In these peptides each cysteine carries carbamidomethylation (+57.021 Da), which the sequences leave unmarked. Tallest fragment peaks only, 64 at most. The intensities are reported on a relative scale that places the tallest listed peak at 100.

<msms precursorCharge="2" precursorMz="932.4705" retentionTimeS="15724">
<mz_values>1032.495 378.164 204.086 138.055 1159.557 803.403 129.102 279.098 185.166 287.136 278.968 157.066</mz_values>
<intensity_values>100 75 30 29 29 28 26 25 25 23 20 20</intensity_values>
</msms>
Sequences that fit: {"YDVIVIEPASIGDETSR": "about even"}
Observed mass: 1862.926 Da
Annotation: y10 = 1032.495; b2 = 279.098; b3 = 378.164

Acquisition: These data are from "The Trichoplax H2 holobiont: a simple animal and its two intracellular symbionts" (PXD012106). Organism(s): Trichoplax sp. H2. Sample details: material: whole animals. Proteins were subjected to digestion with trypsin. MS/MS on Q Exactive, fragmentation by HCD.